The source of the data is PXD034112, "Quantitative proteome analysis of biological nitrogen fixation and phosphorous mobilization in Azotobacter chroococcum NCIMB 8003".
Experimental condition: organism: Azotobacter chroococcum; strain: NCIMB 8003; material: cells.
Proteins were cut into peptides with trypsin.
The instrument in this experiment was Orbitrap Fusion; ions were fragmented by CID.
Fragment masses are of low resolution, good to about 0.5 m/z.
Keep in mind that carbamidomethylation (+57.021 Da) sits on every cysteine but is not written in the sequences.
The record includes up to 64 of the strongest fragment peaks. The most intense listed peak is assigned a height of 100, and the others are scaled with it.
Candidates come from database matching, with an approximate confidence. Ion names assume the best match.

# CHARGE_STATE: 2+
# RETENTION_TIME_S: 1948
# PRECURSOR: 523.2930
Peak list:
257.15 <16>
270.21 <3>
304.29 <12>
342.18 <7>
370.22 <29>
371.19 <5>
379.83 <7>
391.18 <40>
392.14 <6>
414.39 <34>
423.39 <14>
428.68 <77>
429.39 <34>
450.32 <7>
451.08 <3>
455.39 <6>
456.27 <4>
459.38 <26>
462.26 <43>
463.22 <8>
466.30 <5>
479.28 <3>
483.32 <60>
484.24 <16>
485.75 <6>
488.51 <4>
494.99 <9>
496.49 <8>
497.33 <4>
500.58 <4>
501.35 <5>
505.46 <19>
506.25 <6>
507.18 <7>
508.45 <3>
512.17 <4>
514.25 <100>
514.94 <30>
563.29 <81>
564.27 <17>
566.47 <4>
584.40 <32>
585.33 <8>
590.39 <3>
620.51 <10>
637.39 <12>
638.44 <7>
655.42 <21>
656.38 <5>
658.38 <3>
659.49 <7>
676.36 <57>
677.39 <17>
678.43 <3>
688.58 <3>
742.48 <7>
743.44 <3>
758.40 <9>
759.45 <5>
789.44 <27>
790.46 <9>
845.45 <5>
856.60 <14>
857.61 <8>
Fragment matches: 257.15 -> b3 | 304.29 -> y2 | 342.18 -> a4 | 370.22 -> b4 | 371.19 -> b4 isotope | 391.18 -> y3 | 392.14 -> y3 isotope | 459.38 -> y8++ | 462.26 -> y4 | 463.22 -> y4 isotope | 466.30 -> b5-NH3 | 483.32 -> b5 | 484.24 -> b5 isotope | 494.99 -> y9++ | 514.25 -> precursor-H2O++ | 563.29 -> y5 | 564.27 -> y5 isotope | 584.40 -> b6 | 585.33 -> b6 isotope | 637.39 -> b7-H2O | 655.42 -> b7 | 656.38 -> b7 isotope | 658.38 -> y6-H2O | 676.36 -> y6 | 677.39 -> y6 isotope | 742.48 -> b8 | 743.44 -> b8 isotope | 789.44 -> y7 | 790.46 -> y7 isotope
Likeliest peptide: GAQILTASER, probability 99%
Modified residues: none
Elemental formula: C43H76N14O16
Calculated monoisotopic mass: 1044.5564 Da
Intensity explained: 65%
Bonds covered: 8 of 9
Order taken from the database: E9-R10